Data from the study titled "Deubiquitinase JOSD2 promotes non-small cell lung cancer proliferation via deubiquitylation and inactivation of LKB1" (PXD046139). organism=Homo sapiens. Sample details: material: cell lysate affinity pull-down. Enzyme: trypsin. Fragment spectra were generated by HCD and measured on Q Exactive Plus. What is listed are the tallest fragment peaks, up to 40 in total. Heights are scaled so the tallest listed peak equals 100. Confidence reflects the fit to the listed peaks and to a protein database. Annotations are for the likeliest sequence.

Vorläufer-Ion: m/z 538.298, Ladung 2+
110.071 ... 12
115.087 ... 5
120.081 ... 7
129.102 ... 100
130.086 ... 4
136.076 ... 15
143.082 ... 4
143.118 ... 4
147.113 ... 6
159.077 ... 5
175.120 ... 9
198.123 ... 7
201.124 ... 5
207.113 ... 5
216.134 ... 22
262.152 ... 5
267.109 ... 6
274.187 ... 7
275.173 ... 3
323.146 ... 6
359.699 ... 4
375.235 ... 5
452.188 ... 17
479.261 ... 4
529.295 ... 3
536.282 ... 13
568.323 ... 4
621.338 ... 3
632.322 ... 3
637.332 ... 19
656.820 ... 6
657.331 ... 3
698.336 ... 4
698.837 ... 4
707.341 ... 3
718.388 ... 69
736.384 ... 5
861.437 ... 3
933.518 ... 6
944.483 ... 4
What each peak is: {"y1": 175.120, "y2": 274.187, "y5": 621.338, "y6": 718.388, "y6^2+": 359.699, "y8": 933.518, "b2": 143.082, "a2": 115.087, "prec-H2O^2+": 529.295, "F immonium": 120.081}
Sequences that fit:
1) AASKPFAEVR (confidence 0.99)
Monoisotopic mass: 1074.5822 Da; Matched intensity: 28%; Backbone bonds with an ion: 5 of 9; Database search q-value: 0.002; From protein: Peptidyl-prolyl cis-trans isomerase G (PPIG, Q13427); Residues: 161-170; Organism: Homo sapiens; Neutral mass: 1074.581 Da; Termini: one end was not made by the enzyme; Residues the ladder does not order: S3-K4, F6-E8